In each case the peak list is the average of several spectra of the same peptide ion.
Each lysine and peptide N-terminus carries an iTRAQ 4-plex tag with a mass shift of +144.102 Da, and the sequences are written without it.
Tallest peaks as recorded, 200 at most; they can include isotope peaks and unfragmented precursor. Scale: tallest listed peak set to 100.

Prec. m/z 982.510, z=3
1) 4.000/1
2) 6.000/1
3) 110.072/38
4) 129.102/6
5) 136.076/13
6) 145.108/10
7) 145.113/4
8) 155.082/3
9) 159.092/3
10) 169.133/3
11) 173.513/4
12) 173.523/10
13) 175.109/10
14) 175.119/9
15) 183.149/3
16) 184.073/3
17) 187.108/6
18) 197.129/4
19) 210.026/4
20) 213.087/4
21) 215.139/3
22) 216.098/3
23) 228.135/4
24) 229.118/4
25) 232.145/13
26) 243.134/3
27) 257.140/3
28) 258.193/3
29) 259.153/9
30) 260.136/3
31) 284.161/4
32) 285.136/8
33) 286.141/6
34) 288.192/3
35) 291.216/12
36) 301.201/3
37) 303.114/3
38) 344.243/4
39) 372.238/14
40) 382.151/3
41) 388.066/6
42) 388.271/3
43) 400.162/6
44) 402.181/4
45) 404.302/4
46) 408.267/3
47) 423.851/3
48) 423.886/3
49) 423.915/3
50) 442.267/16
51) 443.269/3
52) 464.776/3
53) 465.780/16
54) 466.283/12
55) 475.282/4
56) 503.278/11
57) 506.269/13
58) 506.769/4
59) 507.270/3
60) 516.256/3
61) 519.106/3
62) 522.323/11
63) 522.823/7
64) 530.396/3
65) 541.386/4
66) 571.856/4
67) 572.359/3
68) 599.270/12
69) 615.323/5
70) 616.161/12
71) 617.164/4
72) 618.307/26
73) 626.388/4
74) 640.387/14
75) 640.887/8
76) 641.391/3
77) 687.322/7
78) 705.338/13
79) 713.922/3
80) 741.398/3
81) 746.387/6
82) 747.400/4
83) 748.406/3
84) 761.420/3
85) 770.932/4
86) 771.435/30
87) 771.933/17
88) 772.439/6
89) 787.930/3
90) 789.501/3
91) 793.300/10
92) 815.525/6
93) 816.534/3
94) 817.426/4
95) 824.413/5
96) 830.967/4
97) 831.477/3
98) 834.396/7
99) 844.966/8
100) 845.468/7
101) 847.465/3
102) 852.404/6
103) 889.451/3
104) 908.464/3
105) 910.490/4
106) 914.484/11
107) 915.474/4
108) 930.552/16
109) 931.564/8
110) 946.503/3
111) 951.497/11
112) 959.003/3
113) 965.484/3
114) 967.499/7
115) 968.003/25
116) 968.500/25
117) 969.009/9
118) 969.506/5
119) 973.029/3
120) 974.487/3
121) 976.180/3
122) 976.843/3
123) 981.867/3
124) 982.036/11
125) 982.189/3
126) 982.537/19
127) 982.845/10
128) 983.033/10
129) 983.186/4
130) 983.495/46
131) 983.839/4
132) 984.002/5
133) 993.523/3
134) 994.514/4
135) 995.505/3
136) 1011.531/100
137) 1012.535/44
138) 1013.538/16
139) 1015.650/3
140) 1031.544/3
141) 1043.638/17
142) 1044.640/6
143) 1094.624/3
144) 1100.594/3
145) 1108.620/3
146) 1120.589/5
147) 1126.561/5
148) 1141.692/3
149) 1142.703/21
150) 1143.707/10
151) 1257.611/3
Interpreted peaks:
175.119 y1
746.387 y6
817.426 y7
914.484 y8
1011.531 y9
506.269 y9++
1126.561 y10
1257.611 y11
530.396 b2
815.525 b5
408.267 b5++
930.552 b6
465.780 b6++
1043.638 b7
522.323 b7++
1142.703 b8
571.856 b8++
640.387 b9++
713.922 b10++
771.435 b11++
844.966 b12++
910.490 b13++
968.003 b14++
993.523 y9-H2O
994.514 y9-NH3
959.003 b14-H2O++
1015.650 a7
976.843 prec-NH3+++
197.129 internal-TL-H2O
213.087 internal-DP
215.139 internal-TL
229.118 internal-ID
257.140 internal-HF-CO
285.136 internal-HF
286.141 internal-GID
400.162 internal-HFD
110.072 immonium H
145.108 intact tag
466.283 b6++ 13C
506.769 y9++ 13C
507.270 y9++ 13C2
522.823 b7++ 13C
572.359 b8++ 13C
640.887 b9++ 13C
641.391 b9++ 13C2
747.400 y6 13C
748.406 y6 13C2
771.933 b11++ 13C
772.439 b11++ 13C2
816.534 b5 13C
845.468 b12++ 13C
915.474 y8 13C
931.564 b6 13C
968.500 b14++ 13C
969.009 b14++ 13C2
969.506 b14++ 13C3
995.505 y9-NH3 13C
1012.535 y9 13C
1013.538 y9 13C2
1044.640 b7 13C
1143.707 b8 13C
Candidates, best first:
1) KLGIDDLVHFDFMDPPAPETLMR	confident, 99%
Mods: only the fixed ones | Formula: C128[13C]6H209N31[15N]2O37S2 | Calculated monoisotopic mass: 2944.5071 Da | Backbone bonds with an ion: 15 of 22 | Residues whose order the peaks leave open: K1-L2, G3-D5, P18-M22

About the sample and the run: Species: Plasmodium falciparum. Precursors were fragmented using HCD.